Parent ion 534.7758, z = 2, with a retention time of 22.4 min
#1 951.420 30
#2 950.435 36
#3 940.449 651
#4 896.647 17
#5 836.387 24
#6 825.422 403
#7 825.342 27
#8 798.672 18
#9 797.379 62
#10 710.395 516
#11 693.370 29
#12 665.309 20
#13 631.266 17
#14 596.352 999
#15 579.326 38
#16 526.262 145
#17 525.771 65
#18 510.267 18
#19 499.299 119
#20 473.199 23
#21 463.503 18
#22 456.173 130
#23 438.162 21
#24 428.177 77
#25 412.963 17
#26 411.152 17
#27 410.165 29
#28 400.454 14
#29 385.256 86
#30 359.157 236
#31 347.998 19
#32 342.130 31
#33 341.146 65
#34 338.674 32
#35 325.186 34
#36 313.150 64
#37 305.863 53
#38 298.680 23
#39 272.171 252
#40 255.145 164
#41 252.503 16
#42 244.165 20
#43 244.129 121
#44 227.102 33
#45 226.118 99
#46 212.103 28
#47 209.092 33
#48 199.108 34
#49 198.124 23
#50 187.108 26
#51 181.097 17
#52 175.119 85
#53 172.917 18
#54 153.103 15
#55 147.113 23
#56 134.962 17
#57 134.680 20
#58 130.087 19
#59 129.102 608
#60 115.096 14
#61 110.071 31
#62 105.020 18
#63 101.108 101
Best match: KDDNPNLPR
ID confidence: almost certain
Mods: none; Theoretical neutral mass: 1067.5360 Da; Precursor error: +1.0 ppm; Bonds covered: 8 of 8; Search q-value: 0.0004; Protein: Albumin (ALB, P02768); Location: 130-138; Species: Homo sapiens; Termini: one end was not made by the enzyme
Identified fragments: 101.108 (a1), 175.119 (y1), 212.103 (int(NP)), 226.118 (b2-H2O), 227.102 (b2-NH3), 244.129 (b2), 255.145 (y2-NH3), 272.171 (y2), 298.680 (y5 2+), 325.186 (int(PNL)), 341.146 (b3-H2O), 342.130 (b3-NH3), 359.157 (b3), 385.256 (y3), 456.173 (b4-NH3), 473.199 (b4), 499.299 (y4), 525.771 (prec-H2O 2+), 526.262 (prec-NH3 2+), 579.326 (y5-NH3), 596.352 (y5), 693.370 (y6-NH3), 710.395 (y6), 797.379 (b7), 825.422 (y7), 940.449 (y8)

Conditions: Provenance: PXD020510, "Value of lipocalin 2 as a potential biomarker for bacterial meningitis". Organism of origin: Homo sapiens. The sample: material: cerebrospinal fluid. Protease for the digest: trypsin. Acquired on Q Exactive HF.